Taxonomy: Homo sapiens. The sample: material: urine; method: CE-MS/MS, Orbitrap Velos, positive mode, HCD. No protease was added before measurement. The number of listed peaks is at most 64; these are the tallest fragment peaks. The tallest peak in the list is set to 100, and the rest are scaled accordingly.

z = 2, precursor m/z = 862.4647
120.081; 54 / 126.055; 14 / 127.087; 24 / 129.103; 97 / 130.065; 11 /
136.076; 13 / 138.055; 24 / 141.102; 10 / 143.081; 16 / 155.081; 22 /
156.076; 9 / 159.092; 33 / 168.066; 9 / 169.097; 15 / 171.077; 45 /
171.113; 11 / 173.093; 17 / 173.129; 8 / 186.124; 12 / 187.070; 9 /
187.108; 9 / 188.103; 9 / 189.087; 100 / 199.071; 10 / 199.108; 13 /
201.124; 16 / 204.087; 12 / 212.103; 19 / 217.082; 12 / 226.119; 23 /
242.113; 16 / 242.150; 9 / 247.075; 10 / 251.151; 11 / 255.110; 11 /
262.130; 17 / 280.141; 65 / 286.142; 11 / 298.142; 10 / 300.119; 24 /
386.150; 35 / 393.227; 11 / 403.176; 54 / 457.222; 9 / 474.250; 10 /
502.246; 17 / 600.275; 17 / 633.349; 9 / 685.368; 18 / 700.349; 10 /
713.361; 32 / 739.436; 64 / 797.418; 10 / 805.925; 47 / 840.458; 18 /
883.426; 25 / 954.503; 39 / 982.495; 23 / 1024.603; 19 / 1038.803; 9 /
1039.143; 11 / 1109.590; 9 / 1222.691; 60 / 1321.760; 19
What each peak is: 171.113: y2-H2O+, 247.075: b2+, 386.150: b3-NH3+, 403.176: b3+, 474.250: a4+, 502.246: b4+, 633.349: b11++, 700.349: b6+, 739.436: y14++, 1024.603: y10+, 1109.590: b10+, 1222.691: y12+, 1321.760: y13+
Plausible peptides:
1. MDRVPTPQAIRAAQGL: 90%
Mods: none; Elemental formula: C73H126N24O22S; Explained intensity: 23%; Cleavages seen: 6 of 15; From protein: Peptidoglycan recognition protein 1 (PGLYRP1, O75594); Residues: 136-151; Taxon: Homo sapiens; Observed mass: 1722.915 Da; Order taken from the database: M1-D2, P5-T6, P7-I10, A12-L16